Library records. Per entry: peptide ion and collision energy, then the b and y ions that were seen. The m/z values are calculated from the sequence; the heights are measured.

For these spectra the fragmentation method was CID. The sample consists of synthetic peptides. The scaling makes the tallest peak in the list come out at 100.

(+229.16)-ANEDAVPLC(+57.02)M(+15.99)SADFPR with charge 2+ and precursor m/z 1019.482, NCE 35
301.207	2	b1
415.250	4	b2
419.240	47	y3
534.267	2	y4
544.293	10	b3
605.304	3	y5
659.320	75	b4
692.336	4	y6
730.357	44	b5
812.361	3	y14++
829.425	100	b6
839.372	2	y7
926.478	2	b7
999.402	2	y8
1039.562	5	b8
1112.486	1	y9
1199.593	3	b9
1209.539	56	y10
1308.608	5	y11
1346.628	1	b10
1379.645	26	y12
1494.672	5	y13
1619.724	22	b13
1623.714	1	y14
1737.757	2	y15
1766.793	3	b14

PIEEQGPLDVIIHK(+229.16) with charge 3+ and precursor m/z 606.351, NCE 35
211.144	7	b2
257.171	9	y2++
313.713	8	y3++
340.187	9	b3
370.255	4	y4++
376.276	29	y1
419.789	17	y5++
469.229	11	b4
477.303	7	y6++
513.335	46	y2
582.371	14	y8++
610.882	3	y9++
626.419	18	y3
654.309	2	b6
674.911	14	y10++
721.388	12	b13++
739.503	38	y4
751.362	3	b7
803.954	100	y12++
838.571	4	y5
860.496	13	y13++
864.446	1	b8
953.598	3	y6
979.473	11	b9
1078.542	9	b10
1191.626	6	b11
1304.710	3	b12

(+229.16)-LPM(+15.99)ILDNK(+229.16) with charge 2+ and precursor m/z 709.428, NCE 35
343.254	82	b1
376.276	6	y1
440.307	2	b2
489.778	6	y6++
490.319	100	y2
538.305	33	y7++
587.342	9	b3
605.346	17	y3
718.430	13	y4
813.511	6	b5
831.514	11	y5
928.538	55	b6
978.549	3	y6
1042.580	3	b7
1075.602	91	y7

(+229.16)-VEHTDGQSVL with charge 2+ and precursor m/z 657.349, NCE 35
406.211	5	b5++
434.722	5	b6++
458.281	3	b2
498.751	100	b7++
542.267	55	b8++
591.801	63	b9++
595.340	11	b3
696.388	5	b4
811.415	13	b5
868.436	5	b6
996.495	8	b7

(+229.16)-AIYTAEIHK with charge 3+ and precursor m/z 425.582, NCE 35
147.113	12	y1
349.695	25	y6++
397.256	50	y3
414.291	100	b2
487.769	25	y8++
526.298	25	y4
564.816	88	b8++
577.355	38	b3
597.336	38	y5
678.402	12	b4
698.383	12	y6

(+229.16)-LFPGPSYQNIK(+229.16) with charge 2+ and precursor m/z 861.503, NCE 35
343.254	27	b1
376.276	13	y1
489.360	9	y2
490.323	45	b2
491.282	9	y6++
539.808	3	y7++
568.319	2	y8++
587.375	1	b3
603.403	10	y3
644.397	6	b4
690.380	30	y10++
731.461	8	y4
828.482	4	b6
894.525	6	y5
981.557	2	y6
991.545	3	b7
1078.609	13	y7
1119.604	4	b8
1135.631	9	y8
1232.684	100	y9
1233.646	49	b9
1346.731	7	b10
1379.752	20	y10